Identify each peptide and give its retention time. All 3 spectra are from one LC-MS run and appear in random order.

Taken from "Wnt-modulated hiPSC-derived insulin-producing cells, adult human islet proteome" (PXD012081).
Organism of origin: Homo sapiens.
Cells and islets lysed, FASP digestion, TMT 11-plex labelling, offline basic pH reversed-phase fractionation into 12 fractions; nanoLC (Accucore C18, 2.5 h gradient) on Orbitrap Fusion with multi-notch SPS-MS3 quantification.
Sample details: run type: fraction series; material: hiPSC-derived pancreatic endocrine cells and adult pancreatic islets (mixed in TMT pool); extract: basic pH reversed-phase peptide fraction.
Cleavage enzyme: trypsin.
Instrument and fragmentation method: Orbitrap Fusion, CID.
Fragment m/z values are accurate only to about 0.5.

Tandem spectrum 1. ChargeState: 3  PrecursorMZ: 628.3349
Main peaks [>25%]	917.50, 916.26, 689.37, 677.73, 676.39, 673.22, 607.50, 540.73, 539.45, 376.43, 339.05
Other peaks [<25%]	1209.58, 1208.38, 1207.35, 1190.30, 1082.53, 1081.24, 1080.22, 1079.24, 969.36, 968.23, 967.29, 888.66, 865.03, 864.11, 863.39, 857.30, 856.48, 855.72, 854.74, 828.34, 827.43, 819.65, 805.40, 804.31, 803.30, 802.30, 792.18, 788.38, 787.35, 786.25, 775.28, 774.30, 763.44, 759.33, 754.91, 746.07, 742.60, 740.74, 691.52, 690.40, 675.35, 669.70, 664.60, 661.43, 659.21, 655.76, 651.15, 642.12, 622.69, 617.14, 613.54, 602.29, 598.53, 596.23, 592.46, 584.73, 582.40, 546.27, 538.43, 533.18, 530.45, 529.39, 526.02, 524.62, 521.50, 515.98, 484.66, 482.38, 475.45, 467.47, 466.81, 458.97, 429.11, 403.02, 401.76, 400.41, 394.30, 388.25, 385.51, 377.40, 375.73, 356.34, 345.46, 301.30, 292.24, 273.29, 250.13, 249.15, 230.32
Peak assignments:
ion	m/z
a1	273.29
b1	301.30
y3 2+	339.05
y1	376.43
y1 iso1	377.40
b2	400.41
y5 2+	484.66
b3	529.39
b3 iso1	530.45
y2	539.45
b7 2+	540.73
b9 2+	673.22
y3	676.39
y8 2+	677.73
b4	689.37
b4 iso1	690.40
y4-NH3	787.35
y4-NH3 iso1	788.38
b5	802.30
b5 iso1	803.30
y4	804.31
y4 iso1	805.40
b6	916.26
Candidate: (+229.16)-AVEC(+57.02)LNYQHYK(+229.16) - 99%
RT: 46.4 min

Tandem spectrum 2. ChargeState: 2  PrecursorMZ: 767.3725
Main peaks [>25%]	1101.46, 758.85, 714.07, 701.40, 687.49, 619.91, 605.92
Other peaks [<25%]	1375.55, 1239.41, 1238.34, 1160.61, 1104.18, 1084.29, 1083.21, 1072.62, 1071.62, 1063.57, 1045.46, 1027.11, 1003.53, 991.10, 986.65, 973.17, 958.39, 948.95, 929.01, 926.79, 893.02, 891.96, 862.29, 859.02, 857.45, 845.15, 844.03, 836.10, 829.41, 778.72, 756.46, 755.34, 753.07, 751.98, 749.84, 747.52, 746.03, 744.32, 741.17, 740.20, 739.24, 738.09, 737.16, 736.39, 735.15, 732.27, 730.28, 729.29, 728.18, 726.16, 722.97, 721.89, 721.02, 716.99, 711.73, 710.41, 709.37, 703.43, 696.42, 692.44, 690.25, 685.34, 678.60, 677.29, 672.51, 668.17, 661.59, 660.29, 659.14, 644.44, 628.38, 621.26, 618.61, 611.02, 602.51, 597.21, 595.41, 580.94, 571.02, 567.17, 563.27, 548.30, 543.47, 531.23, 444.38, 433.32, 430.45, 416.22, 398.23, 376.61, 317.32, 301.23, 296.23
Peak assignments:
ion	m/z
y2	296.23
y3-NH3	416.22
b2	430.45
y3	433.32
b3	543.47
y4	548.30
b9-H2O 2+	611.02
b9 2+	619.91
b4	672.51
y5	677.29
b10 2+	701.40
b5	729.29
prec-H2O 2+	758.85
b6	857.45
y7	862.29
b7	986.65
b8	1101.46
Candidate: (+229.16)-SLLEGQEDHYN - 99%
RT: 34.7 min

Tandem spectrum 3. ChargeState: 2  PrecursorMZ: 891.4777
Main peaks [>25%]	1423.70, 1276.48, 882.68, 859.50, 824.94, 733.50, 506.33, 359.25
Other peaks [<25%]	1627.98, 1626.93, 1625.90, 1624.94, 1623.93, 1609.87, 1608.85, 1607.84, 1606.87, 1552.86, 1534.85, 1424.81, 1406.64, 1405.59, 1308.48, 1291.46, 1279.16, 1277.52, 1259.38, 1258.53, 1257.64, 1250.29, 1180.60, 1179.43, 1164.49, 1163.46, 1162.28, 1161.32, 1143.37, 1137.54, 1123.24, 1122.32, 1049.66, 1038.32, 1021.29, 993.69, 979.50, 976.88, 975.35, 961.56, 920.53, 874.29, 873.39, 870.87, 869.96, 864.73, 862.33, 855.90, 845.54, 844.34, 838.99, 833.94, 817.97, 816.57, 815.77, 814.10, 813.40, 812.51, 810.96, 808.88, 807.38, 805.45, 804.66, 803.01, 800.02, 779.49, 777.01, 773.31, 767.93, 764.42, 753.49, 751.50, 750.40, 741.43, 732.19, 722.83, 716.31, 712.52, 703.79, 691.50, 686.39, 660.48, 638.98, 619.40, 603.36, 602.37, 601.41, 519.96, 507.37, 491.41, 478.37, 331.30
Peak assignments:
ion	m/z
a1	331.30
b1	359.25
a2	478.37
y2	491.41
b2	506.33
b2 iso1	507.37
y3-NH3	602.37
b3	603.36
y3	619.40
y9 2+	638.98
b4	660.48
y10 2+	712.52
y4-NH3	716.31
y4	733.50
a5	779.49
b5	807.38
b10 2+	824.94
y5-H2O	844.34
y5	862.33
prec-H2O 2+	882.68
b6	920.53
y6	975.35
b7	1049.66
y7	1122.32
y7 iso1	1123.24
b8	1163.46
b8 iso1	1164.49
y8	1179.43
y8 iso1	1180.60
y9-H2O	1258.53
y9	1276.48
y9 iso1	1277.52
b9	1291.46
y10-NH3	1406.64
y10	1423.70
y10 iso1	1424.81
Candidate: (+229.16)-EFPGFLENQK(+229.16)D - 99%
RT: 108.1 min